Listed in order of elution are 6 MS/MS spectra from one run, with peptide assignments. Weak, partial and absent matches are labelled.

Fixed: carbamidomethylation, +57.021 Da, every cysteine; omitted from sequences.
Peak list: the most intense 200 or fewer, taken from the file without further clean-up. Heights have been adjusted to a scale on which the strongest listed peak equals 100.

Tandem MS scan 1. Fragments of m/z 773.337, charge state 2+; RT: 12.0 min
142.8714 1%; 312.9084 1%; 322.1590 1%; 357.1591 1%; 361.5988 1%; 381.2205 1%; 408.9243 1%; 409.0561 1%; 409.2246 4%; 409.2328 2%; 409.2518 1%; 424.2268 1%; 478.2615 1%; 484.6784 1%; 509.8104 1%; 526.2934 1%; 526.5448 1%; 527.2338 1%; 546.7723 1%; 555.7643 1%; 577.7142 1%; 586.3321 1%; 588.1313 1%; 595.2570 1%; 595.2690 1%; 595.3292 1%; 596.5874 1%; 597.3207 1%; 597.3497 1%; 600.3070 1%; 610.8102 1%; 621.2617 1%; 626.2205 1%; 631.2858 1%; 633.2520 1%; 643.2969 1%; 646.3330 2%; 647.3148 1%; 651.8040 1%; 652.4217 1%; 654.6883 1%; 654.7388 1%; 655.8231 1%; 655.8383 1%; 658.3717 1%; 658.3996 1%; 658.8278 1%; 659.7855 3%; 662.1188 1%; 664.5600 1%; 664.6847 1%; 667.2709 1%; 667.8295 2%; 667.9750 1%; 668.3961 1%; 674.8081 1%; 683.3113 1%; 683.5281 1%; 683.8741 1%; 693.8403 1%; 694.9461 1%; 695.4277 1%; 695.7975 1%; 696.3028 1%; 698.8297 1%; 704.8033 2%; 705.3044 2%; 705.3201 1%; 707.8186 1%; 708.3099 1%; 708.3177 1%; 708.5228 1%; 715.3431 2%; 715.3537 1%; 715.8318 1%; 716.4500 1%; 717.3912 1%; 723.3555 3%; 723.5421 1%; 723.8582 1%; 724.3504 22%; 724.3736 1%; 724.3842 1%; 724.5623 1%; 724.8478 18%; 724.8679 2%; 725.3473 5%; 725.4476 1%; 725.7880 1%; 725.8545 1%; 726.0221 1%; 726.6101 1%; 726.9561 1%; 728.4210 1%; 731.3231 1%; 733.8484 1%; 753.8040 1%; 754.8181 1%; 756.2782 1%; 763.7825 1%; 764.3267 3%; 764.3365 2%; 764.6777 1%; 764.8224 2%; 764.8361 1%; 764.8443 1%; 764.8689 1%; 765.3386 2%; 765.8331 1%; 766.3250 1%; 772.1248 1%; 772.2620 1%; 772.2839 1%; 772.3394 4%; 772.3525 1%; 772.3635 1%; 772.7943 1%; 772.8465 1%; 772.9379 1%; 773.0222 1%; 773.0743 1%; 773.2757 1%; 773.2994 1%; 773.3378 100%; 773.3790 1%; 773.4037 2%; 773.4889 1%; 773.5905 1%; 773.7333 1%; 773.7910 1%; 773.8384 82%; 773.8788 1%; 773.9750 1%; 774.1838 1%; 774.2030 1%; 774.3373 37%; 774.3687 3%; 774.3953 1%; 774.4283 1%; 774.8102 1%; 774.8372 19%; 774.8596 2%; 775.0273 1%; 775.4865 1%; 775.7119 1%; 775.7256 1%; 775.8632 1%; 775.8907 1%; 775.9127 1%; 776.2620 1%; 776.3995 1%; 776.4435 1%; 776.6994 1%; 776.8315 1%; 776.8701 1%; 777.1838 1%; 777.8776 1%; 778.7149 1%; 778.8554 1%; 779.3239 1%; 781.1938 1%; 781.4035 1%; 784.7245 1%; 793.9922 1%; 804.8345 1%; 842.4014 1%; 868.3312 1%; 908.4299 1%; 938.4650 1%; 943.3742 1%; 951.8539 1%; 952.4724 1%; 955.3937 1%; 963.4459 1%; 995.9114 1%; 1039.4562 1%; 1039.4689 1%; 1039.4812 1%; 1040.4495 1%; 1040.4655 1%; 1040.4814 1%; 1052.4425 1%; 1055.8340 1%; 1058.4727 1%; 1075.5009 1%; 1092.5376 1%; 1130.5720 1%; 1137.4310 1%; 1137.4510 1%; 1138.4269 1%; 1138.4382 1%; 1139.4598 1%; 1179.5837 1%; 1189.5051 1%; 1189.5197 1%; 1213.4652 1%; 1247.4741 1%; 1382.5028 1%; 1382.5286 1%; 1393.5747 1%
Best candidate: MPQPSSGRES[Phospho]PRH
Match probability: 0.50
Runners-up: MPQPS[Phospho]SGRESPRH (confidence 0.30); MPQPSS[Phospho]GRESPRH (confidence 0.10)
The peaks do not settle the modification site.
Peak annotations (best match):
409.2328 y3
1189.5051 y10
595.2570 y10^2
707.8186 y12^2
357.1591 b3
1137.4310 b10
695.7975 b12^2
478.2615 y4-H3PO4
658.8278 y12-H3PO4^2
1039.4689 b10-H3PO4
724.3504 precursor-H3PO4^2
764.3267 precursor-H2O^2
773.3378 precursor^2
696.3028 b12^2+i
708.3177 y12^2+i
764.8224 precursor-H2O^2+i
1138.4269 b10+i
1138.4382 b10+i

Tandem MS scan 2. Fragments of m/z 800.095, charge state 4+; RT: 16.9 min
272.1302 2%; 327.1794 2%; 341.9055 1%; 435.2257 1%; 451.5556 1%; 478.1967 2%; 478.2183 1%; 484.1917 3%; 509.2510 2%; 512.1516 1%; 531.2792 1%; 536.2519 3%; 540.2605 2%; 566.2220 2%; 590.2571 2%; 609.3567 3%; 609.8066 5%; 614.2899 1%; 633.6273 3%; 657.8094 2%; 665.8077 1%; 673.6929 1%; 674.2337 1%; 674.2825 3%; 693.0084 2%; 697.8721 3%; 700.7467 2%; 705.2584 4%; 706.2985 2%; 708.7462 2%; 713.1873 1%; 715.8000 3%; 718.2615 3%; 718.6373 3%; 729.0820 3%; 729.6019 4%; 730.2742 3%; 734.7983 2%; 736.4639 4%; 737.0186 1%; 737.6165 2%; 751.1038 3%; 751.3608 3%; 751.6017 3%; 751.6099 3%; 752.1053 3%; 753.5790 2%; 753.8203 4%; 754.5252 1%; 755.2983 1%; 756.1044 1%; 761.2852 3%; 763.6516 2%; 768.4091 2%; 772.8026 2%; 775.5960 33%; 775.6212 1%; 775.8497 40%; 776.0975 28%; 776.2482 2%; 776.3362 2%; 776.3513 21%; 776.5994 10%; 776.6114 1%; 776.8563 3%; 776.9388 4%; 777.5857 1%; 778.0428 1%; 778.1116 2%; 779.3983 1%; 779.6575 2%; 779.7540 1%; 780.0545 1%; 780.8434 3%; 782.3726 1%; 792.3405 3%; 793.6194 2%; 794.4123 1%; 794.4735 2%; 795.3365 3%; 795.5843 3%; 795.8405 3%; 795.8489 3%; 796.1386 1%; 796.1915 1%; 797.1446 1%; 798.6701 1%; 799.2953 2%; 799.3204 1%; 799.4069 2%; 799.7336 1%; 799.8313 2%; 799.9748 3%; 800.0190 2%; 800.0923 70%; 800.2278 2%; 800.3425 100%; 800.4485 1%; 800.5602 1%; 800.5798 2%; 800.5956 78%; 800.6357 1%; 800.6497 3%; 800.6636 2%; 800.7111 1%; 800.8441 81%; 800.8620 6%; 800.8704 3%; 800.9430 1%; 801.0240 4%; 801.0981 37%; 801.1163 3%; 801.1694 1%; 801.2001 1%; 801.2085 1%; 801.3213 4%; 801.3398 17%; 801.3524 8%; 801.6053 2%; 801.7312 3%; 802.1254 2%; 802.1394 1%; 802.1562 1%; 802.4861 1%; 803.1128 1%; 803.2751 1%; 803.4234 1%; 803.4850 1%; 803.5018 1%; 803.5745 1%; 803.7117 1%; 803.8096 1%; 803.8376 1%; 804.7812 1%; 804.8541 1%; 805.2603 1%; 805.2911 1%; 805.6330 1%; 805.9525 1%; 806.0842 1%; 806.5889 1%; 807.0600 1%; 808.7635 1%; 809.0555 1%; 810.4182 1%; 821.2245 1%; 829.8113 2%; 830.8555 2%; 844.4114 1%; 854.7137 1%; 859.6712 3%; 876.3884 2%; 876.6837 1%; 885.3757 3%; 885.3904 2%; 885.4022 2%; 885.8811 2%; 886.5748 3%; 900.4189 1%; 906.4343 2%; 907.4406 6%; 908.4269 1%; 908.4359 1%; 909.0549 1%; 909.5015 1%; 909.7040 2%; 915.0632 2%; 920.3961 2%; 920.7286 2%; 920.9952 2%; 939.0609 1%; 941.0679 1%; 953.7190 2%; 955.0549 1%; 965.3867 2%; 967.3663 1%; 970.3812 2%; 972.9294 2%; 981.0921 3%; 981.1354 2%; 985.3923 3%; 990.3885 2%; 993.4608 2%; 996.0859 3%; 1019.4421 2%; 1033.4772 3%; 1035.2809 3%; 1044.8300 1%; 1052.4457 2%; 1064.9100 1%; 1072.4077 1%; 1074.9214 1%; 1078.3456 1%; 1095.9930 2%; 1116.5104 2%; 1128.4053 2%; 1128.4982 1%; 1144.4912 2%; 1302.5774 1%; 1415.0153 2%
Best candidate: DAASKPSGEGS[Phospho]FSKPGDGGS[Phospho]PSKPSDHEPPK
Match probability: 0.10
Runners-up: DAASKPSGEGSFS[Phospho]KPGDGGS[Phospho]PSKPSDHEPPK (confidence 0.10); DAAS[Phospho]KPSGEGSFSKPGDGGS[Phospho]PSKPSDHEPPK (confidence 0.05); DAASKPS[Phospho]GEGSFSKPGDGGS[Phospho]PSKPSDHEPPK (confidence 0.05); something else (confidence 0.70)
The peaks do not settle the modification site.
Peak annotations (best match):
906.4343 y8
609.8066 y11^2
590.2571 y17^3
876.6837 y25^3
909.0549 y26^3
753.5790 y29^4
900.4189 b10
792.3405 b16^2
990.3885 b20^2
985.3923 b29^3
509.2510 y9-NH3^2
1116.5104 b12-H3PO4
706.2985 b14-H2O^2
775.5960 precursor-H3PO4^4
795.5843 precursor-H2O^4
795.8489 precursor-NH3^4
800.0923 precursor^4
566.2220 PSDHE internal
775.8497 precursor-H3PO4^4+i
776.0975 precursor-H3PO4^4+2i
776.3513 precursor-H3PO4^4+3i
795.8405 precursor-H2O^4+i
800.3425 precursor^4+i

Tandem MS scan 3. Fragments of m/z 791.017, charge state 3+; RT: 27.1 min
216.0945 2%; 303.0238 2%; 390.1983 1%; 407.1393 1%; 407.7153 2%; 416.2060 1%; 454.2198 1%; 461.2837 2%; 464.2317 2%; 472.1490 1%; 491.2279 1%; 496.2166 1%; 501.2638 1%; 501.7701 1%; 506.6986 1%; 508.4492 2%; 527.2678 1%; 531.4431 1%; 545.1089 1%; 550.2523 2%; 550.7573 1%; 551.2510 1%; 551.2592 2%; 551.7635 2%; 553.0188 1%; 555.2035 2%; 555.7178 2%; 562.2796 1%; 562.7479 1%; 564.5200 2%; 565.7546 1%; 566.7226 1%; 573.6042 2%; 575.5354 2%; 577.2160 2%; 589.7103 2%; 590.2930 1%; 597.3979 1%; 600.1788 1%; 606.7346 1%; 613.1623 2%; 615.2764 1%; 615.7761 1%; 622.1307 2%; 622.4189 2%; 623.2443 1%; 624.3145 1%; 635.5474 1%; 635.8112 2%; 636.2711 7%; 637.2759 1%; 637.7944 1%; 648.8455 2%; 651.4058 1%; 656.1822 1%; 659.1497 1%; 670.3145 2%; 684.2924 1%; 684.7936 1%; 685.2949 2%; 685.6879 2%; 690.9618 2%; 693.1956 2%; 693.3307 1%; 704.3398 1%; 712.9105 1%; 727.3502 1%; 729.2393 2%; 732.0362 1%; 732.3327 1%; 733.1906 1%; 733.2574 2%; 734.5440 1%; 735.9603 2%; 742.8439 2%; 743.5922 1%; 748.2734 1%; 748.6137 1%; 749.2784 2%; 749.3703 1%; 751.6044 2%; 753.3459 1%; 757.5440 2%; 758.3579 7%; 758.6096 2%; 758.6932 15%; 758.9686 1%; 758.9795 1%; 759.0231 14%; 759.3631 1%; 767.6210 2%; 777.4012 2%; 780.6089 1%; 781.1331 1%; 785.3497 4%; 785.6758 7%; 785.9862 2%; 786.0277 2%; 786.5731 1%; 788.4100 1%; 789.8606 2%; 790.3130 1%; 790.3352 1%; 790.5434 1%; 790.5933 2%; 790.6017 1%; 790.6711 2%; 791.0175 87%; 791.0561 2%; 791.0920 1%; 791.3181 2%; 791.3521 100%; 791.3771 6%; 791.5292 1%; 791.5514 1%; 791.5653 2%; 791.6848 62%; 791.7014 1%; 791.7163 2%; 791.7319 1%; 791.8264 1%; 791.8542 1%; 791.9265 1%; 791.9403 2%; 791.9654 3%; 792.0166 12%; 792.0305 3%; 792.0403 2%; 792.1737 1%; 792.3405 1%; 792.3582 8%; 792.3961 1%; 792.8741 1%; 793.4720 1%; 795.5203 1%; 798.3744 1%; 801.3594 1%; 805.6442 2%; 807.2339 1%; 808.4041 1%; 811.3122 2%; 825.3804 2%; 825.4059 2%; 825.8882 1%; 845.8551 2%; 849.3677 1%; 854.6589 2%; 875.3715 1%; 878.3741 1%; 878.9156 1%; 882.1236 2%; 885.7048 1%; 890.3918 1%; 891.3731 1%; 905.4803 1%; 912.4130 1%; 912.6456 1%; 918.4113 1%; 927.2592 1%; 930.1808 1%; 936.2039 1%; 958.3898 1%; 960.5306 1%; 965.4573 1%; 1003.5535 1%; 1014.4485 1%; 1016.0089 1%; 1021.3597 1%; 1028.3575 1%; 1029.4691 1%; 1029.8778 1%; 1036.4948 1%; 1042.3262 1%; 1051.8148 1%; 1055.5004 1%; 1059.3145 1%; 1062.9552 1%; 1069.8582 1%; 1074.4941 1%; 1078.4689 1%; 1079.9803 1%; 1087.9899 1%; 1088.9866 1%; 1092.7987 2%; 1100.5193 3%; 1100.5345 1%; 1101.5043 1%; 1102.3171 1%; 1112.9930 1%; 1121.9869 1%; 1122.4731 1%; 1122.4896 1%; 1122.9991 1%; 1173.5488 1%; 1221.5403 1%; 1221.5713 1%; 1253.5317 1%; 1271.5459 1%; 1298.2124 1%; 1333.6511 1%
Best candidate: KSES[Phospho]PFRETEPLVS[Phospho]PHQDK
Match probability: 0.70
Runners-up: KS[Phospho]ESPFRETEPLVS[Phospho]PHQDK (confidence 0.10); KSESPFRET[Phospho]EPLVS[Phospho]PHQDK (confidence 0.10)
The peaks do not settle the modification site.
Peak annotations (best match):
390.1983 y3
527.2678 y4
624.3145 y5
890.3918 y7
1100.5193 y9
615.2764 y10^2
1078.4689 y17^2
1121.9869 y18^2
912.4130 b7
1271.5459 b10
636.2711 b10^2
693.3307 y6-H3PO4
905.4803 y8-H3PO4
1029.4691 y17-H3PO4^2
407.7153 b7-H3PO4^2
562.7479 b9-H2O^2
1173.5488 b10-H3PO4
1253.5317 b10-H2O
635.8112 b11-H3PO4^2
732.3327 b12-H2O^2
825.3804 b14-H3PO4^2
758.3579 precursor-H3PO4^3
785.3497 precursor-NH3^3
791.0175 precursor^3
615.7761 y10^2+i
758.6932 precursor-H3PO4^3+i
759.0231 precursor-H3PO4^3+2i
759.3631 precursor-H3PO4^3+3i
825.8882 b14-H3PO4^2+i
1122.4896 y18^2+i
1122.9991 y18^2+2i

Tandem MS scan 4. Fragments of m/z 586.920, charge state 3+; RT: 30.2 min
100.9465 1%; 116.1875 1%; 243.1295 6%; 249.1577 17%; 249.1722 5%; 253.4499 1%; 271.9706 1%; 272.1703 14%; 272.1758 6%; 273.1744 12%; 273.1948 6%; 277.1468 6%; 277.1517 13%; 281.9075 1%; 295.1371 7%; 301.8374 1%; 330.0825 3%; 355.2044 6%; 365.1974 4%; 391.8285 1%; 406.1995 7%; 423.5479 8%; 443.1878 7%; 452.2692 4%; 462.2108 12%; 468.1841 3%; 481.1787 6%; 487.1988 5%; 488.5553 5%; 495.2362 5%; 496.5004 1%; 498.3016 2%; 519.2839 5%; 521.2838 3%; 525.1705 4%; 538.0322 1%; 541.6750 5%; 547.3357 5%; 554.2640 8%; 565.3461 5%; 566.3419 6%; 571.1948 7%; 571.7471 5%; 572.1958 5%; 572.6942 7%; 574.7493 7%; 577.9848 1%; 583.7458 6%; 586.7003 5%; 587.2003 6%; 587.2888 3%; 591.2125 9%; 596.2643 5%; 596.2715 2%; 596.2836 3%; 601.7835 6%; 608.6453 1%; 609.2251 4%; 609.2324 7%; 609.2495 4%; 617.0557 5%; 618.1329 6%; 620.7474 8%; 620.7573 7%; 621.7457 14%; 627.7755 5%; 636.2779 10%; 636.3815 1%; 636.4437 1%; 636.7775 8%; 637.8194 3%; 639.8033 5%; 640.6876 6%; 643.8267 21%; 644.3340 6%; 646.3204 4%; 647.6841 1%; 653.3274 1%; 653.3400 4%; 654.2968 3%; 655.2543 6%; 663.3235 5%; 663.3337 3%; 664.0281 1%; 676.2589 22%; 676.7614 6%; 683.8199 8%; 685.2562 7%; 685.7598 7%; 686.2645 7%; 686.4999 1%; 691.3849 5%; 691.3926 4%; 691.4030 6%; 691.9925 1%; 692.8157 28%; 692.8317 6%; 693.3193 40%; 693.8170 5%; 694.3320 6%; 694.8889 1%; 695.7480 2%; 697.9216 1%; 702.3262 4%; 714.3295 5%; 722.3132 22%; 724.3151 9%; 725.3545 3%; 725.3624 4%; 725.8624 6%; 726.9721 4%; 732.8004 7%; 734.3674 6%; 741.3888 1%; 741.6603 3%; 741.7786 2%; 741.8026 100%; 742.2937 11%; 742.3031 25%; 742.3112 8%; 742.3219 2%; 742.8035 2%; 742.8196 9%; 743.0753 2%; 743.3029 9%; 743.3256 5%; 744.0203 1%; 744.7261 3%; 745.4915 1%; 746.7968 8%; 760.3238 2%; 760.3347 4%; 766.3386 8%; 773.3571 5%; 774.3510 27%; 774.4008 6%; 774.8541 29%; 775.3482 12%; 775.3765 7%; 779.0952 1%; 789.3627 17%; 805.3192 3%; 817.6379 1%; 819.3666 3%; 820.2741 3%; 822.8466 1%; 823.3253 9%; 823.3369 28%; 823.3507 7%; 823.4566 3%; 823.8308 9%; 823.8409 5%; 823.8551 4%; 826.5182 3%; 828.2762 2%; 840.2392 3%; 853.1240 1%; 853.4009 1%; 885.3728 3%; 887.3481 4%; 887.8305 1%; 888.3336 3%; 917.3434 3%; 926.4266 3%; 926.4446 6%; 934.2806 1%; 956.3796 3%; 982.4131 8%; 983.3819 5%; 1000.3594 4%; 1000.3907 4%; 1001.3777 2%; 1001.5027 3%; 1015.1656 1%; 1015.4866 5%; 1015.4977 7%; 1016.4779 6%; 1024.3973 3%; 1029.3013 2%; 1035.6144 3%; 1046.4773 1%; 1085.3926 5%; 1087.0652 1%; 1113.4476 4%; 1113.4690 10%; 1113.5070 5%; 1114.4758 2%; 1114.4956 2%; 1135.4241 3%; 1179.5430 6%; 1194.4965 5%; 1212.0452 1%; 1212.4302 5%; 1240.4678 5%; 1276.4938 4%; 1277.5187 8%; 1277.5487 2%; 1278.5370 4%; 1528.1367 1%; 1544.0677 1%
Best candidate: IYLESEHGS[Phospho]PLT[Phospho]PR
Match probability: 0.99
Elemental formula: C71H113N19O29P2
Backbone bonds with an ion: 8 of 13
Residues the ladder does not order: S5-E6, G8-S9, P10-T12, P13-R14
Peak annotations:
272.1703 y2
663.3235 y5
887.3481 y7
1024.3973 y8
1240.4678 y10
620.7474 y10^2
685.2562 y11^2
741.8026 y12^2
823.3369 y13^2
277.1517 b2
519.2839 b4
355.2044 y3-H3PO4
565.3461 y5-H3PO4
789.3627 y7-H3PO4
926.4266 y8-H3PO4
1135.4241 y9-H2O
571.7471 y10-H3PO4^2
636.2779 y11-H3PO4^2
676.2589 y11-H2O^2
692.8157 y12-H3PO4^2
732.8004 y12-H2O^2
774.3510 y13-H3PO4^2
249.1577 a2
554.2640 precursor-H3PO4^3
406.1995 YLE internal
636.7775 y11-H3PO4^2+i
676.7614 y11-H2O^2+i
685.7598 y11^2+i
686.2645 y11^2+2i
693.3193 y12-H3PO4^2+i
693.8170 y12-H3PO4^2+2i
742.3031 y12^2+i
742.3112 y12^2+i
742.8035 y12^2+2i
742.8196 y12^2+2i
743.3256 y12^2+3i
774.8541 y13-H3PO4^2+i

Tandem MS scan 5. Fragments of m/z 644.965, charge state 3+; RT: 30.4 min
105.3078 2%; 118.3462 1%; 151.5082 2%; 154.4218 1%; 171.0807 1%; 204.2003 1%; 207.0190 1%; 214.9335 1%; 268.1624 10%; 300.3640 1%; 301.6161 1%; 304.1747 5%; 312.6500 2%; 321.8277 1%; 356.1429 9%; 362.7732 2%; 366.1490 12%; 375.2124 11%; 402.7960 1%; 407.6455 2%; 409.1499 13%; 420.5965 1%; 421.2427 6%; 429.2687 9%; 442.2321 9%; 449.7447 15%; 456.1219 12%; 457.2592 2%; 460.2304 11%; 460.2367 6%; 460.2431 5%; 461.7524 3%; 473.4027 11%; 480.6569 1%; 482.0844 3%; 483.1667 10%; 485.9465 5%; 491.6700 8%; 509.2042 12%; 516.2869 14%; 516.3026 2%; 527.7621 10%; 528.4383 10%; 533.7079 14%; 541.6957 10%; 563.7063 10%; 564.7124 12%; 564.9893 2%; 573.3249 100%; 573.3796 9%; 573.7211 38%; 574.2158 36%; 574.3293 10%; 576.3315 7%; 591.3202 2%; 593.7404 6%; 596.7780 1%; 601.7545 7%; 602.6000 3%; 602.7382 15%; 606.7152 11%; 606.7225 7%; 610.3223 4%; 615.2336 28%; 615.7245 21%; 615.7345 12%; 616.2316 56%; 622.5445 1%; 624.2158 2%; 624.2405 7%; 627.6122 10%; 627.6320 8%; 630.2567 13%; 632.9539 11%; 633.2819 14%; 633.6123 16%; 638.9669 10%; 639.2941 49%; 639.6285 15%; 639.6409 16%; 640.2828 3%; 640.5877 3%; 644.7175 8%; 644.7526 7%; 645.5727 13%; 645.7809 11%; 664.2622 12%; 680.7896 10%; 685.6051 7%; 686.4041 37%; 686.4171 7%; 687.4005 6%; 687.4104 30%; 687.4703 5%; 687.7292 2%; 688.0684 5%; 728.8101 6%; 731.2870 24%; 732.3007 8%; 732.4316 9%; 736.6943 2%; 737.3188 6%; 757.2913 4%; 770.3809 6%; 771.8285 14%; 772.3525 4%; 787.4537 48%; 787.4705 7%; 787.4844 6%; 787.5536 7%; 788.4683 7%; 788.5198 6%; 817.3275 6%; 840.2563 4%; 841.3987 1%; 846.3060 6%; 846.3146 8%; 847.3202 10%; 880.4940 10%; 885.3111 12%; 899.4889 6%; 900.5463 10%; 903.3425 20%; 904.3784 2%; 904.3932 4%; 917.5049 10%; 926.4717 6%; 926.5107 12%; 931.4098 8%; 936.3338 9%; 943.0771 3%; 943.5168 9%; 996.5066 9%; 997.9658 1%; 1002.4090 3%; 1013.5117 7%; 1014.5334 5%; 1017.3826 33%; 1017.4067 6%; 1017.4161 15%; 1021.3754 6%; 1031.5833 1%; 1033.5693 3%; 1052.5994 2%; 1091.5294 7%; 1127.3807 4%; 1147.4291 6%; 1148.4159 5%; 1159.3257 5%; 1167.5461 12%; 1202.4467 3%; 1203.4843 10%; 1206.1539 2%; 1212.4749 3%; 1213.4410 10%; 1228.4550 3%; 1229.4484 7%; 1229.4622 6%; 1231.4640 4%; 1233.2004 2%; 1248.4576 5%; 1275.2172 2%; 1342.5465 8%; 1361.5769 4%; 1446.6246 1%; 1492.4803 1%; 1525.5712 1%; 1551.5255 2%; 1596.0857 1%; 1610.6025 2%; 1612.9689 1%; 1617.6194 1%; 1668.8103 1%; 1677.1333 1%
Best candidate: FRSPY[Phospho]DGNETLLSPEK
Match probability: 0.98
Elemental formula: C82H126N21O31P
Backbone bonds with an ion: 10 of 15
Residues the ladder does not order: F1-R2, P4-Y5, S13-K16
Peak annotations:
460.2431 y4
573.3249 y5
686.4041 y6
787.4537 y7
771.8285 y13^2
304.1747 b2
731.2870 b5
366.1490 b5^2
846.3146 b6
903.3425 b7
1017.3826 b8
509.2042 b8^2
573.7211 b9^2
624.2405 b10^2
680.7896 b11^2
737.3188 b12^2
442.2321 y4-H2O
899.4889 y8-NH3
449.7447 y8-H2O^2
1013.5117 y9-NH3
564.7124 b9-H2O^2
1229.4622 b10-H2O
615.2336 b10-H2O^2
615.7245 b10-NH3^2
1342.5465 b11-H2O
728.8101 b12-NH3^2
638.9669 precursor-H2O^3
639.2941 precursor-NH3^3
615.7345 b10-H2O^2+i
639.6285 precursor-NH3^3+i
687.4104 y6+i

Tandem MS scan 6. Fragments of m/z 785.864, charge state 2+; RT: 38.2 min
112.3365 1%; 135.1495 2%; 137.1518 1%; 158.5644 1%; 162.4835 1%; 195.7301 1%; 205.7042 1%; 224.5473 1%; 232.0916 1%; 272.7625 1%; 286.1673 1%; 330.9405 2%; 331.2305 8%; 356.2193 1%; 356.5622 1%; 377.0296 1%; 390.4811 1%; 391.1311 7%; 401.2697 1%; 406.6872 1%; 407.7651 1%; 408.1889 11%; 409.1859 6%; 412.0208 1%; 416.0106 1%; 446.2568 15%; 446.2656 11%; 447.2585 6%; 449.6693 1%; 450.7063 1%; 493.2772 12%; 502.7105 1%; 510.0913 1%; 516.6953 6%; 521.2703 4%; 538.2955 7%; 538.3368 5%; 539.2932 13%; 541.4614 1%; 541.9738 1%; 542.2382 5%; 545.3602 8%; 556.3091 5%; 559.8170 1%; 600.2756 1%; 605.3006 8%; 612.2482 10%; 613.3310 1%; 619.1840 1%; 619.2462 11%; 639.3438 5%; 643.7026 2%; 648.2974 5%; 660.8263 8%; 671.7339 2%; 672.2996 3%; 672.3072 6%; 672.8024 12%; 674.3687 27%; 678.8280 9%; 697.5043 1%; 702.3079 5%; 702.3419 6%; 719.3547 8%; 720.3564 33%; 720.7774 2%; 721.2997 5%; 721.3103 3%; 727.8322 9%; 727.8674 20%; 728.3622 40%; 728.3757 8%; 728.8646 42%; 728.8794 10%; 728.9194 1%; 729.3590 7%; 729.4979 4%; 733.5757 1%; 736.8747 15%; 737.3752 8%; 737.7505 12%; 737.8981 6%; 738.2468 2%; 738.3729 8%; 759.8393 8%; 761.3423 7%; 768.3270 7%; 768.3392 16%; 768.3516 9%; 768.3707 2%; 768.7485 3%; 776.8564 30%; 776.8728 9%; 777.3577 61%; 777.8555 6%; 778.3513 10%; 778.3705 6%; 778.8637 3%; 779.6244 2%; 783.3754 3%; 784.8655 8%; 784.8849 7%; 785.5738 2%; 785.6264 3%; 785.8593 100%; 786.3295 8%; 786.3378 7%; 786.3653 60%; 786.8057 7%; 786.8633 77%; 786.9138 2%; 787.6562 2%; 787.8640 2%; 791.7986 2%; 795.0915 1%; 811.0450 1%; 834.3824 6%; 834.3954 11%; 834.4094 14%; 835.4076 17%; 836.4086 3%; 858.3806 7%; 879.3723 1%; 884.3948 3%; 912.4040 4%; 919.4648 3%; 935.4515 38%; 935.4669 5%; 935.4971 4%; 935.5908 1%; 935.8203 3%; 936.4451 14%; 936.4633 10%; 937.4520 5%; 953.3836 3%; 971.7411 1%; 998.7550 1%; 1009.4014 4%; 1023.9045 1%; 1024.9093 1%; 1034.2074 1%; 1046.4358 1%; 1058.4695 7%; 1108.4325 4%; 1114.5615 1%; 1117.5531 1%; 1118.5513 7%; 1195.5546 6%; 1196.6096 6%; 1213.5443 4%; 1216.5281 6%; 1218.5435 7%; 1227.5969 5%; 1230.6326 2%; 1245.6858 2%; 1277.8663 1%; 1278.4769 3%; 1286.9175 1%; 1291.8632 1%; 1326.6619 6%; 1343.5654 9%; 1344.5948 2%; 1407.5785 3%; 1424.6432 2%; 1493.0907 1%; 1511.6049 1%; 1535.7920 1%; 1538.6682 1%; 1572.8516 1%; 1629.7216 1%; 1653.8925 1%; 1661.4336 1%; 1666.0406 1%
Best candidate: QVQS[Phospho]LTCEVDALK
Match probability: 0.99
Elemental formula: C62H108N17O26PS
Backbone bonds with an ion: 6 of 12
Residues the ladder does not order: Q1-V2, Q3-L5, E8-V9, A11-K13
Peak annotations:
331.2305 y3
446.2568 y4
674.3687 y6
834.4094 y7
935.4515 y8
1343.5654 y11
672.2996 y11^2
409.1859 y7-NH3^2
1117.5531 y10-H3PO4
1424.6432 y12-H2O
538.2955 b5-H3PO4
619.2462 b5-NH3
639.3438 b6-H3PO4
1108.4325 b9-NH3
1213.5443 b11-H3PO4
1326.6619 b12-H3PO4
1407.5785 b12-NH3
736.8747 precursor-H3PO4^2
776.8564 precursor-H2O^2
777.3577 precursor-NH3^2
785.8593 precursor^2
447.2585 y4+i
737.3752 precursor-H3PO4^2+i
777.8555 precursor-NH3^2+i
778.3513 precursor-NH3^2+2i
786.3653 precursor^2+i
786.8633 precursor^2+2i

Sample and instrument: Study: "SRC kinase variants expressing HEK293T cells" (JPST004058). Sample organism: Homo sapiens. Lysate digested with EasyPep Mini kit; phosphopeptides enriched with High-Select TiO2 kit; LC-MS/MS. Sample details: strain: HEK293T; material: cell lysate; extract: TiO2 phosphopeptide enrichment. Cleavage enzyme: trypsin.